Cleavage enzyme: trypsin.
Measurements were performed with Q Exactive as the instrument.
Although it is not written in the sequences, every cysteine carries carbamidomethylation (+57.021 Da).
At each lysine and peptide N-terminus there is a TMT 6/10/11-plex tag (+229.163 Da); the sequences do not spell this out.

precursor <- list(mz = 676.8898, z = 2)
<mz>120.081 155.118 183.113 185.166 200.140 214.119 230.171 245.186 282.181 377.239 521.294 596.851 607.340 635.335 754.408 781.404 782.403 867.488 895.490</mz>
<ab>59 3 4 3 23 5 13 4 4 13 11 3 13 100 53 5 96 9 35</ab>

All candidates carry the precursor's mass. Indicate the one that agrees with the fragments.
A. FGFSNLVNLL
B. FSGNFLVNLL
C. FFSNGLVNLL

B
Matches among the b and y ions: 4 for A, 6 for B and 4 for C.

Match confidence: 0.99
Labelled peaks: 120.081 imm. F, 214.119 int(VN), 230.171 tag ion, 245.186 y_2, 377.239 b_1, 521.294 b_3, 607.340 a_4, 635.335 b_4, 754.408 a_5, 782.403 b_5, 867.488 a_6, 895.490 b_6